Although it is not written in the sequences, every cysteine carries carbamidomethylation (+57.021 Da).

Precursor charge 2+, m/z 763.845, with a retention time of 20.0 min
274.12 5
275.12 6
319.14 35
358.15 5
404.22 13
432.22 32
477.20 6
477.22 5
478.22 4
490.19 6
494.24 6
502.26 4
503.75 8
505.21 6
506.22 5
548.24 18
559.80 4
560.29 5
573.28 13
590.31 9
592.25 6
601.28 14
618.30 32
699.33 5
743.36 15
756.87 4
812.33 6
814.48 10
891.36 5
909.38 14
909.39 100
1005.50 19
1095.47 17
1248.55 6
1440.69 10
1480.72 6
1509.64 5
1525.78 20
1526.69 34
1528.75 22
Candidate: GNFIWPGYGDNMR [0.90]
Chemical formula: C69H95N19O19S
From protein: Phosphoenolpyruvate carboxykinase [GTP] (pckG, B2URF0)
Protein positions: 510-522
Peptide ends: one end was not made by the enzyme
Stretches of unproven order: G1-F3, G7-Y8, G9-R13
Interpreted peaks:
592.25: y5
812.33: y7
909.39: y8
1095.47: y9
548.24: y9++
319.14: b3
432.22: b4
618.30: b5
601.28: b5-NH3
404.22: a4
590.31: a5
490.19: internal PGYGD

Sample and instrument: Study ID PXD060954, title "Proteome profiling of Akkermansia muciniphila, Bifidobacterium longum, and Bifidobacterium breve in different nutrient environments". The origin of the sample is Akkermansia muciniphila ATCC BAA-835. Conditions of this sample: strain: ATCC BAA-835; treatment: monoculture; medium: BHI base medium; material: cell pellet; time: 24 h. Cleavage enzyme: trypsin. Which instrument? timsTOF Pro.